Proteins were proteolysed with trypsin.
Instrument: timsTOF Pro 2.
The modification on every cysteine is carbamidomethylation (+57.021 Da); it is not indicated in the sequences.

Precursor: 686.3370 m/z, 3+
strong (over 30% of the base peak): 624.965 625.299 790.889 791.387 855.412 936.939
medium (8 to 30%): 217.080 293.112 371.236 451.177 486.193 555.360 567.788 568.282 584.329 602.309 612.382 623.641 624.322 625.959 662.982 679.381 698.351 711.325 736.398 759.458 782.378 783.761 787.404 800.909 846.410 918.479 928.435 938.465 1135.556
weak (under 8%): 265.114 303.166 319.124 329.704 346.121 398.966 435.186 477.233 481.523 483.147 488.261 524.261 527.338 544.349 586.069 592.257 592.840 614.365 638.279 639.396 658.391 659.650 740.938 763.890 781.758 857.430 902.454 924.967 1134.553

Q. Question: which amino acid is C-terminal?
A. K (lysine).

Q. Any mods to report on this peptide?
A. Negative.

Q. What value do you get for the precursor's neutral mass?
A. It comes to 2055.989 Da, via (m/z − 1.00728) × 3.

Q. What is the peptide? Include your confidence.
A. ALYEGEFLSEEMNQLRK (very strong)

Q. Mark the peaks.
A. 329.704 y5²⁺ | 346.121 internal SEE | 477.233 b4 | 524.261 y8²⁺ | 544.349 y4 | 567.788 y9²⁺ | 624.322 y10²⁺ | 624.965 y15³⁺ | 625.299 y15³⁺ M+1 | 658.391 y5 | 782.378 y13-NH3²⁺ | 790.889 y13²⁺ | 791.387 y13²⁺ M+1 | 846.410 y14-H2O²⁺ | 855.412 y14²⁺ | 918.479 y7 | 928.435 y15-NH3²⁺ | 936.939 y15²⁺ | 1134.553 y9